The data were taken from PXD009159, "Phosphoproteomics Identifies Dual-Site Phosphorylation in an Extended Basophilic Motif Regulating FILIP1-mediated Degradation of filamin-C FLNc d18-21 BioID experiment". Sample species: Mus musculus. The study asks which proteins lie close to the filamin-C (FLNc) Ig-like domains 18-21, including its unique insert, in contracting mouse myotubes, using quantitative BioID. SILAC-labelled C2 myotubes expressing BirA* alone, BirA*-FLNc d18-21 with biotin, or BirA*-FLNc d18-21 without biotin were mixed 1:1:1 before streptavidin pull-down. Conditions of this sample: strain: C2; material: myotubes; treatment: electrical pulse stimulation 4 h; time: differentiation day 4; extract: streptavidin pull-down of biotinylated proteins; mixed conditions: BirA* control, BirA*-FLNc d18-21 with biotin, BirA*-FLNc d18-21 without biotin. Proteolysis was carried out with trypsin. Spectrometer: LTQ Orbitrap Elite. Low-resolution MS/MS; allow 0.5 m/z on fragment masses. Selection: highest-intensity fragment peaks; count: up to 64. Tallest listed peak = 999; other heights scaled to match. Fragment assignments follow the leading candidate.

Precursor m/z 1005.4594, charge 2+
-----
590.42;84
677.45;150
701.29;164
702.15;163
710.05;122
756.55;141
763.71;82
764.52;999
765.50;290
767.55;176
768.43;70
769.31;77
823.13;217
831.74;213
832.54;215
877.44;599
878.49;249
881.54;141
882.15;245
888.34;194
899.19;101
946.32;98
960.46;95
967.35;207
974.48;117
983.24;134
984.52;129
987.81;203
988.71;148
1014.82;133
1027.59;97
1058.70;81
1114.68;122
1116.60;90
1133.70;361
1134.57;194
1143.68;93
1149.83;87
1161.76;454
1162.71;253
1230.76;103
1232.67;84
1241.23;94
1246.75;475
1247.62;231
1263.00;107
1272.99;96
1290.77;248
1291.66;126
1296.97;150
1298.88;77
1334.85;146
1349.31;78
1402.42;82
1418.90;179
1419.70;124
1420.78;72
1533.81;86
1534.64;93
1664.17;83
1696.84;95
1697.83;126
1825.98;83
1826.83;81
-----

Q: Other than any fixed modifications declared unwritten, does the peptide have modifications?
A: Yes, this peptide has a heavy SILAC label on R16.

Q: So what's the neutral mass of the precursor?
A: From (m/z − 1.00728) × 2 we get 2008.904 Da.

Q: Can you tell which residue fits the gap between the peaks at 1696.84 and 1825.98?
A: Observed difference: 129.14. Matching residue: glutamate (E). Residue mass: 129.04.

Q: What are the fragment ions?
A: 764.52: y6, 877.44: y7, 1246.75: b10, 1161.76: y9, 1133.70: b9, 765.50: y6 13C, 1162.71: y9 13C, 878.49: y7 13C, 1290.77: y10, 1247.62: b10 13C, 832.54: b7-NH3, 1134.57: b9 13C, 1418.90: y11, 767.55: y12++, 677.45: y5, 881.54: y14++, 1291.66: y10 13C, 1419.70: y11 13C, 710.05: y11++, 1696.84: b14, 1143.68: y9-H2O, 1534.64: y12 13C, 1116.60: b9-NH3, 1533.81: y12, 590.42: y4, 1825.98: b15, 1826.83: b15 13C, 1420.78: b12

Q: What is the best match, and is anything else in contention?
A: TFVEDQEFHISSFEER(+10.01) (confidence 99%)